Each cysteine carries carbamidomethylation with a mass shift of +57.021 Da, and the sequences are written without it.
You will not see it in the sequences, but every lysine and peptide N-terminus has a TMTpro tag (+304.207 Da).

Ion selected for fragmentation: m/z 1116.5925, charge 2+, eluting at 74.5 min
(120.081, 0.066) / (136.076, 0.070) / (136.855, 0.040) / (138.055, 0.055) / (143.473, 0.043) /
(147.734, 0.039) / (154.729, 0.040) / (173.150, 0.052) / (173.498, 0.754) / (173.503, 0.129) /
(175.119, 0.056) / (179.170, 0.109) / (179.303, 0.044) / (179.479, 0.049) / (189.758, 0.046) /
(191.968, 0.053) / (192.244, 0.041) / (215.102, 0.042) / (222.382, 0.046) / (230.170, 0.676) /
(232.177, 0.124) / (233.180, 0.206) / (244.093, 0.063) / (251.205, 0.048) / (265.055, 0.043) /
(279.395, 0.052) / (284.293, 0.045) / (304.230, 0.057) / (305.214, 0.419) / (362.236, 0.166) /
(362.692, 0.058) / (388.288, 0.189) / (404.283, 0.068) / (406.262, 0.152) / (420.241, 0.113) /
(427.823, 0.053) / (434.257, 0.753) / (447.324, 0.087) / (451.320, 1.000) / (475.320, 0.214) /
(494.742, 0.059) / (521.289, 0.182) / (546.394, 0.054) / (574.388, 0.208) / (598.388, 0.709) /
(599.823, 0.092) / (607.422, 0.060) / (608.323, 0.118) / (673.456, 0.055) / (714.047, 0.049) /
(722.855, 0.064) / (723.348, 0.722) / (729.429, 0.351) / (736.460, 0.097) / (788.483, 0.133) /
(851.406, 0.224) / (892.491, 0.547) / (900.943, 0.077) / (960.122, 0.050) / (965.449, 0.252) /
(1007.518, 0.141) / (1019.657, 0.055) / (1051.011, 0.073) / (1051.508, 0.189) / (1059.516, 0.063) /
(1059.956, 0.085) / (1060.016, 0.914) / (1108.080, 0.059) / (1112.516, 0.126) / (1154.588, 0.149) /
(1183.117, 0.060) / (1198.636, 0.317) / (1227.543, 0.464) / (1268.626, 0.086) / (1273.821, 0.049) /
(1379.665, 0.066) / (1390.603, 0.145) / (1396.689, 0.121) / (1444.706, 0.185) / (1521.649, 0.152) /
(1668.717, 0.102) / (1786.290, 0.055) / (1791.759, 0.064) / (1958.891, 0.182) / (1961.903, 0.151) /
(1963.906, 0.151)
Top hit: GLVVDMDGFEEERK
Estimated confidence: 0.99
Mods: only the fixed ones; Chemical formula: C85[13C]14H160N20[15N]4O31S; Theoretical neutral mass: 2231.1753 Da; Explained intensity: 22%; Bond coverage: 9 of 13; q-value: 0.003; From protein: Alanine--tRNA ligase, cytoplasmic (Aars1, P50475); Residues: 433-446; Precursor neutral mass: 2231.170 Da
What each peak is: imm. F = 120.081, whole tag = 305.214, b_1 = 362.236, a_2 = 447.324, y_1 = 451.320, b_2 = 475.320, a_3 = 546.394, b_3 = 574.388, y_7^2+ = 599.823, y_2 = 607.422, b_4 = 673.456, y_9^2+ = 722.855, y_3 = 736.460, b_5 = 788.483, precursor-NH3^2+ = 1108.080, y_7 = 1198.636, y_9 = 1444.706

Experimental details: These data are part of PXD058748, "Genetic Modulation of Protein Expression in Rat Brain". The sample was sourced from Rattus norvegicus. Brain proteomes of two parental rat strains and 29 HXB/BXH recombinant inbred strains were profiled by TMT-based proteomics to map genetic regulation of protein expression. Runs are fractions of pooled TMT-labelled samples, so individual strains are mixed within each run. Recorded for this sample: material: whole brain. The sample was digested using trypsin. How were the spectra acquired? On Orbitrap Fusion, using HCD.